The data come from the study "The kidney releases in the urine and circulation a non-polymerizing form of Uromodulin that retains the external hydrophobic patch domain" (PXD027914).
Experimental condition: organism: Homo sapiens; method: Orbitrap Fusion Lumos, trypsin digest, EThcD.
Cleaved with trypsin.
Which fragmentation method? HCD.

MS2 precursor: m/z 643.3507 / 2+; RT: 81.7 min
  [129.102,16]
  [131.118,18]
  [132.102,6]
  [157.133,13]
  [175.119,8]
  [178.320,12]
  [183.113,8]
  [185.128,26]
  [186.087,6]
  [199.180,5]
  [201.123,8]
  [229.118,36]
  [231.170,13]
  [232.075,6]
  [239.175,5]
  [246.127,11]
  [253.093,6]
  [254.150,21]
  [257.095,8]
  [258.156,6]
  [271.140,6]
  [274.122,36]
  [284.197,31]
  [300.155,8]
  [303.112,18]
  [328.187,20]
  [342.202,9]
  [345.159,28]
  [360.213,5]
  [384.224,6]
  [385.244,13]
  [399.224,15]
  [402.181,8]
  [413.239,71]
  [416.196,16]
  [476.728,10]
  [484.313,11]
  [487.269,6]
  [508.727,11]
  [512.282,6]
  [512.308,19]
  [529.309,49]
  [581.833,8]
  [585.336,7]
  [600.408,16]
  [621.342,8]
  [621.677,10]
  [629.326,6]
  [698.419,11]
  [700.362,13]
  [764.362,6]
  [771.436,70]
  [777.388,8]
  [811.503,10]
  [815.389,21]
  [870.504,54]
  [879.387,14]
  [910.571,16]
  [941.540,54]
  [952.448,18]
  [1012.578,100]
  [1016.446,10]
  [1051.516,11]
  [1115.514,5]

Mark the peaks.
* 175.12 = y1
* 529.31 = y5
* 771.44 = y7
* 870.50 = y8
* 941.54 = y9
* 1012.58 = y10
* 274.12 = b2
* 345.16 = b3
* 416.20 = b4
* 512.28 = y5-17
* 246.13 = a2
* 300.16 = internal-AVE
* 303.11 = internal-C[Carbamidomethyl]AA
* 342.20 = internal-VEI
* 402.18 = internal-C[Carbamidomethyl]AAV
* 413.24 = internal-AVEI

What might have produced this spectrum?
LC[Carbamidomethyl]AAVEIPSGLR
P(correct): 99%

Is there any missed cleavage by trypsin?
None.